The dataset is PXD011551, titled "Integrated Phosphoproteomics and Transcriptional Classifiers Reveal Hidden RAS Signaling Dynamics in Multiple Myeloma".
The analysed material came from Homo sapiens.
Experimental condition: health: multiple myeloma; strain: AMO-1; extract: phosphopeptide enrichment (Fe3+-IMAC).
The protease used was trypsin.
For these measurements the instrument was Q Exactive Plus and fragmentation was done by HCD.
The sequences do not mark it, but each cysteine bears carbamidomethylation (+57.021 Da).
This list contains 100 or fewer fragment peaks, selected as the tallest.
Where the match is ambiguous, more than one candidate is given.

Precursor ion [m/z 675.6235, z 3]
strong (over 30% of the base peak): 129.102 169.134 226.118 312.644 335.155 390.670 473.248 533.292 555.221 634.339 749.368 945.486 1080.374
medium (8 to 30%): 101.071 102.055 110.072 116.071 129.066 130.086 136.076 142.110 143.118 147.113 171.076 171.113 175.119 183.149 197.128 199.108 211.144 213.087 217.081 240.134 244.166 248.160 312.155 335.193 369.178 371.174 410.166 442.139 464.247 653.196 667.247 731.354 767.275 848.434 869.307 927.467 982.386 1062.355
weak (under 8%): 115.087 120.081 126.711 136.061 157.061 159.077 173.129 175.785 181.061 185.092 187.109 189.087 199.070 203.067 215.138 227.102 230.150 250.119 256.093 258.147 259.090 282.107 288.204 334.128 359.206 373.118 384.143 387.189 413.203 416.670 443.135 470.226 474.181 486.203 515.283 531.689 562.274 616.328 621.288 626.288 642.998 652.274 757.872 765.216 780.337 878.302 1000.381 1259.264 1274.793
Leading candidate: IPCDS(ph)PQSDPVDTPTSTK
Chance of being right: 0.98
Monoisotopic mass: 2023.8446 Da
Mass error: +2.0 ppm
Explained intensity: 61%
Backbone bonds with an ion: 13 of 17
Protein: Proliferation marker protein Ki-67 (MKI67, P46013)
Protein positions: 1249-1266
Precursor neutral mass: 2023.849 Da
Order not shown by the fragments: I1-P2, P6-Q7, S8-D9, P14-T15
Ions assigned: y7 at 749.368, y5 at 533.292, internal PV-CO at 169.134, y1-H2O at 129.102, y9 at 945.486, y9++ at 473.248, y6 at 634.339, internal PQ at 226.118, b9 at 1080.374, b5-H3PO4 at 555.221, y8 at 848.434, internal DPV at 312.155, y1 at 147.113, b9-H3PO4 at 982.386, internal PV at 197.128, y7-H2O at 731.354, internal DT at 217.081, y9-H2O++ at 464.247, internal DP at 213.087, y3 at 335.193, y2-NH3++ at 116.071, b3 at 371.174, internal TP-CO at 171.113, b5 at 653.196, b2 at 211.144, y2 at 248.160, immonium Q at 101.071, internal TP at 199.108, a2 at 183.149, internal TS-H2O at 171.076, y9-H2O at 927.467, y1-NH3 at 130.086, b9-H2O at 1062.355, internal PVDT at 413.203, b4 at 486.203, internal DP-CO at 185.092, b6-H3PO4 at 652.274, internal TS at 189.087, b7 at 878.302, y6-H2O at 616.328, internal SD at 203.067, internal PCD at 373.118, b7-H3PO4 at 780.337, internal TPTS at 387.189, y5-H2O at 515.283, y5-H2O++ at 258.147, internal DT-H2O at 199.070, y2-H2O at 230.150